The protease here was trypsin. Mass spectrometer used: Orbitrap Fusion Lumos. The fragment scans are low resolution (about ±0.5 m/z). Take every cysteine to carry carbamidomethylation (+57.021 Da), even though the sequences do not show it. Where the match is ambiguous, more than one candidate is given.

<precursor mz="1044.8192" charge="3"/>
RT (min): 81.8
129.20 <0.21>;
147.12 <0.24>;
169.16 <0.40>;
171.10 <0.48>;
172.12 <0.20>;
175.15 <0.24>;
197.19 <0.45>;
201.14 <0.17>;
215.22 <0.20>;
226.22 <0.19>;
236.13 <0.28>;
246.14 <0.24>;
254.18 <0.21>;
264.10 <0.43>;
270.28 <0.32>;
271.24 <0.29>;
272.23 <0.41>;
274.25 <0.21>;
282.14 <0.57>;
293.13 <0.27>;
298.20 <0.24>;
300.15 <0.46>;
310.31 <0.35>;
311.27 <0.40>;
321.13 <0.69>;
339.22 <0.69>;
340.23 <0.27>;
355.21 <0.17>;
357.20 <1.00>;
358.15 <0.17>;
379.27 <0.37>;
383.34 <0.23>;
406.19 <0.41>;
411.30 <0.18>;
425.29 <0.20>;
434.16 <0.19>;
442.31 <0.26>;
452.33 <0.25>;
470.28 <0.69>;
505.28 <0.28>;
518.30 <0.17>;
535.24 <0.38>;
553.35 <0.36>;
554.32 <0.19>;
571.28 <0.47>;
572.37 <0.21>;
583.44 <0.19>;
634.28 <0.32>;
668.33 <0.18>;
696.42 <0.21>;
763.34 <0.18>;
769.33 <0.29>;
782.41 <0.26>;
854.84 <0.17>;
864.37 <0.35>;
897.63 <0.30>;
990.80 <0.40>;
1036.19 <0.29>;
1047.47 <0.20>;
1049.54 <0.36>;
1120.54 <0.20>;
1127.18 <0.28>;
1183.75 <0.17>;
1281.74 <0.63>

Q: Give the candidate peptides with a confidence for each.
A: (ac)-EQGLTPVLCIGETEAENEAGKTEEVCAR (confidence 90%)

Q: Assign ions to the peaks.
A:
ion	m/z
y1	175.15
y2	246.14
y3	406.19
y4	505.28
y5	634.28
y6	763.34
y7	864.37
y9	1049.54
y10	1120.54
y14^2	782.41
y16^2	897.63
y18^2	990.80
y19^2	1047.47
y20^2	1127.18
y21^2	1183.75
y23^2	1281.74
y23^3	854.84
b2	300.15
b3	357.20
b4	470.28
b5	571.28
b6	668.33
b2-18	282.14
b4-18	452.33
a2	272.23
b3 iso1	358.15
b5 iso1	572.37

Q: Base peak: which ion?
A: The peak at m/z 357.20 comes from b3, that is, the first 3 residues (EQG), charge 1+.